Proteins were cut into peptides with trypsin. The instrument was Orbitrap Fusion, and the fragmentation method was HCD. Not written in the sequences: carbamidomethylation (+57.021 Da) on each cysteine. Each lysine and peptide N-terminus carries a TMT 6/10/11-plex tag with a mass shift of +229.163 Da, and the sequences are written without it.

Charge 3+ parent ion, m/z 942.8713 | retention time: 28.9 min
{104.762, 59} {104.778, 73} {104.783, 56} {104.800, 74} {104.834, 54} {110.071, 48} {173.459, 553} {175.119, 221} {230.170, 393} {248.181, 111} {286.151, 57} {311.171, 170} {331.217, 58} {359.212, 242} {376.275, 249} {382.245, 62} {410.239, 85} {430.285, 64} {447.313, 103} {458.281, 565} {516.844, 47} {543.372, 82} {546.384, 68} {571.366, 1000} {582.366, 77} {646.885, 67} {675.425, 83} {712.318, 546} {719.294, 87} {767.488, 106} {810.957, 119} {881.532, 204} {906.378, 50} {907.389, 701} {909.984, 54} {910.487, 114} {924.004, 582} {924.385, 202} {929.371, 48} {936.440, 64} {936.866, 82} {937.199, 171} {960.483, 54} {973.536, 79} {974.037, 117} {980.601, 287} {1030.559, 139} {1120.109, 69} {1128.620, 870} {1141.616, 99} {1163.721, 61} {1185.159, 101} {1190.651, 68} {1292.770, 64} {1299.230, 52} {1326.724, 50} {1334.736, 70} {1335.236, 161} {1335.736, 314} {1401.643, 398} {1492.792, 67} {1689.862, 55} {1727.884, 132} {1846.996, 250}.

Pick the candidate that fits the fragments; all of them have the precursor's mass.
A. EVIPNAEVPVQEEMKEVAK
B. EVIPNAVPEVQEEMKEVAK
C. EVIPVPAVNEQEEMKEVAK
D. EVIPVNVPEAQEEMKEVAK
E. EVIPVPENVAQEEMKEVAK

D

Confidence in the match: secure
Annotation: 230.170 cleaved tag | 311.171 PVN internal | 331.217 a1 | 359.212 b1 | 376.275 y1 | 410.239 PVNV internal | 430.285 a2 | 447.313 y2 | 458.281 b2 | 516.844 y5++ | 543.372 a3 | 546.384 y3 | 571.366 b3 | 582.366 y6++ | 646.885 y7++ | 675.425 y4 | 767.488 b5 | 810.957 y10++ | 881.532 b6 | 924.004 y12++ | 936.866 prec-H2O+++ | 937.199 prec-NH3+++ | 973.536 y13++ | 974.037 y13++ isotope | 980.601 b7 | 1030.559 y14++ | 1120.109 y16-NH3++ | 1128.620 y16++ | 1163.721 y6 | 1185.159 y17++ | 1190.651 b17++ | 1292.770 y7 | 1846.996 y12